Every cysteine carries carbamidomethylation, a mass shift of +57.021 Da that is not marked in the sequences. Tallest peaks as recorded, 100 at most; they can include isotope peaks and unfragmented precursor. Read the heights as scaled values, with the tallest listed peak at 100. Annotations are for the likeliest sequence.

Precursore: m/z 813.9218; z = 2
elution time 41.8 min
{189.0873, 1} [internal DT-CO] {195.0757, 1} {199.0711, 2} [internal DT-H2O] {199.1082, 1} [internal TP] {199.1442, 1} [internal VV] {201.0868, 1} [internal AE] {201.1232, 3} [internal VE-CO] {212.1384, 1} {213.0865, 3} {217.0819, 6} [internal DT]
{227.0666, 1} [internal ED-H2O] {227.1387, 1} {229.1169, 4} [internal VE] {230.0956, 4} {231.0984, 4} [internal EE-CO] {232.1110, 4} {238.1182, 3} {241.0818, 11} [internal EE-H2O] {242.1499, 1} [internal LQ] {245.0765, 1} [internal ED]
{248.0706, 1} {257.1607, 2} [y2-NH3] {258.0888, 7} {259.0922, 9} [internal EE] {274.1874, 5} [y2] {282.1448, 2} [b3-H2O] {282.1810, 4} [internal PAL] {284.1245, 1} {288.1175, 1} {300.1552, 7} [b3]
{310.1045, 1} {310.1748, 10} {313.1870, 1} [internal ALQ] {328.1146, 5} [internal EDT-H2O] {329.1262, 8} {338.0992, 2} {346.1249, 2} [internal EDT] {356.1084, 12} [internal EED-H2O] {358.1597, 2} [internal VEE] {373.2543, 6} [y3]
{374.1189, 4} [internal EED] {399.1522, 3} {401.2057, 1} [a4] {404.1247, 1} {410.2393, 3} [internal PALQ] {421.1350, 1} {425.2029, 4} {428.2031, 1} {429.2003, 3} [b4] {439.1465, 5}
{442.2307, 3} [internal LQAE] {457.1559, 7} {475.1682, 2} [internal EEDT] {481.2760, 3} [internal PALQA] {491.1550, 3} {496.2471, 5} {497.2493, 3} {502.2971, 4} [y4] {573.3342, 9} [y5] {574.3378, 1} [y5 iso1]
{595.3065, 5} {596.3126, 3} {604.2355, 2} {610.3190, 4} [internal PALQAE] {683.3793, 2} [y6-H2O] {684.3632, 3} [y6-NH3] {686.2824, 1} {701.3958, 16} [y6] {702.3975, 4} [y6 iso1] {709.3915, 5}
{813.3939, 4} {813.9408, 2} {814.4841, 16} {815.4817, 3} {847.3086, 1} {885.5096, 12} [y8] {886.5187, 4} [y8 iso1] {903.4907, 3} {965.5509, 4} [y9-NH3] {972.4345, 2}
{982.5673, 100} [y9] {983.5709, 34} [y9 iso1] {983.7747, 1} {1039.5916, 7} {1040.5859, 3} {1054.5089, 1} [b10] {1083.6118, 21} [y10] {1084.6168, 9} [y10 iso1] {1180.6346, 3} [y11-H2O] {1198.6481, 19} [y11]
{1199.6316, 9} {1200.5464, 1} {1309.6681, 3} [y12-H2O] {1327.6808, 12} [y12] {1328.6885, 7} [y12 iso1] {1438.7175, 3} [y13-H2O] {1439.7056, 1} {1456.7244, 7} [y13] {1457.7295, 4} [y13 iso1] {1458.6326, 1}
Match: AVEEDTPALQAEVVR
Match probability: 99%
Mods: none; Elemental formula: C69H115N19O26; Theoretical neutral mass: 1625.8261 Da; Precursor error: +1.8 ppm; Explained intensity: 73%; Bonds covered: 11 of 14; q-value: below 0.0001; Organism: Leishmania mexicana; Precursor neutral mass: 1625.829 Da; Order not fixed by the main ion series: A1-V2, A8-L9, V14-R15

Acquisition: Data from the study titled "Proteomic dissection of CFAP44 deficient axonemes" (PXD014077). The sample originates from Leishmania mexicana MHOM/GT/2001/U1103. The study asks how loss of the axonemal protein CFAP44 changes the protein composition of the Leishmania mexicana flagellar axoneme. Flagellar skeletons were purified from CFAP44 knockout promastigotes and the parental Cas9 T7 line and compared by label-free quantitative proteomics. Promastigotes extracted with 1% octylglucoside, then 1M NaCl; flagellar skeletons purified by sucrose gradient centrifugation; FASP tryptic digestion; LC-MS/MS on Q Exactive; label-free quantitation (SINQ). Sample details: strain: MHOM/GT/2001/U1103 Cas9 T7; material: flagellar skeletons (axonemes) of promastigotes; genotype: parental (Cas9 T7); extract: detergent- and salt-insoluble flagellar skeleton fraction. The peptides come from proteins digested with trypsin. Setup: Q Exactive, HCD.